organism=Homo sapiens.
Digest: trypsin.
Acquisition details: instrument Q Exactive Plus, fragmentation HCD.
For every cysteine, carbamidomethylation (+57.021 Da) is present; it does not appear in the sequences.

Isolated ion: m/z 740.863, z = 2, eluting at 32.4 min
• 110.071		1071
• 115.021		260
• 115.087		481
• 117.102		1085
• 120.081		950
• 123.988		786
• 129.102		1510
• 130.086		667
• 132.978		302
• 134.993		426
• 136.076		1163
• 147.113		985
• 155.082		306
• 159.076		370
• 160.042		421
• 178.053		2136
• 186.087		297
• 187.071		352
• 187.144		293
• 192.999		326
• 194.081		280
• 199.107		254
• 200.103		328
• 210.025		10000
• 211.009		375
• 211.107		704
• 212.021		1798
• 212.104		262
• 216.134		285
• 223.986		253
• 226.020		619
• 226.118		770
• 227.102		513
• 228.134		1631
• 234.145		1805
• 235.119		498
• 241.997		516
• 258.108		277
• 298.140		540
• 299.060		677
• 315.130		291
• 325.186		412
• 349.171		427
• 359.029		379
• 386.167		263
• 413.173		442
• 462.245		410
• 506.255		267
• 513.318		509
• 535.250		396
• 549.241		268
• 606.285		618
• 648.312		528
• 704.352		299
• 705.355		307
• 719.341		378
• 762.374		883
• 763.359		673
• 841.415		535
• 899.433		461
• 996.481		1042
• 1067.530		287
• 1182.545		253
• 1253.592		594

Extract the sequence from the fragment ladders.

The precursor ion (m/z 740.863, charge 2+) has a neutral mass of 1479.711 Da.

Start at 19.018 (water plus a proton) and follow the y series from the C-terminus:
y1 147.113: +128.095 = K
y2 234.145: +87.032 = S
y3 349.171: +115.026 = D
y4 535.250: +186.079 = W
y5 606.285: +71.035 = A
y6 705.355: +99.070 = V
y7 762.374: +57.019 = G
y8 899.433: +137.059 = H
y9 996.481: +97.048 = P
y10 1067.530: +71.049 = A
y11 1182.545: +115.015 = D
y12 1253.592: +71.047 = A
MH+ minus the last y ion: 227.13 = possibly A + R, or L/I + N, or Q + V (order not shown)

b series, reading in from the N-terminus, initial value a proton (1.007):
b2 228.134: +227.127 = possibly A + R, or L/I + N, or Q + V (order not shown)
b ion 719.341: +491.207 = residues left unassigned

Combined: [227.127]ADAPHGVAWDSK. These steps give only the mass of each gap.

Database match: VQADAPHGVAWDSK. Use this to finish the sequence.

227.127 Da is VQ, whose residues add up to 227.127.
Calculated mass 1479.711 Da; observed 1479.711 Da.

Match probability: 0.99
Fragment matches:
| m/z | ion |
|---|---|
| 234.145 | y2 |
| 228.134 | b2 |
| 129.102 | y1-H2O |
| 110.071 | imm(H) |
| 996.481 | y9 |
| 147.113 | y1 |
| 762.374 | y7 |
| 211.107 | b2-NH3 |
| 130.086 | y1-NH3 |
| 606.285 | y5 |
| 1253.592 | y12 |
| 899.433 | y8 |
| 349.171 | y3 |
| 462.245 | int PHGVA |
| 535.250 | y4 |
| 719.341 | b7 |
| 705.355 | y6 |
| 315.130 | int QAD |
| 1067.530 | y10 |
| 216.134 | y2-H2O |
| 258.108 | int ADA |
| 386.167 | int QADA |
| 1182.545 | y11 |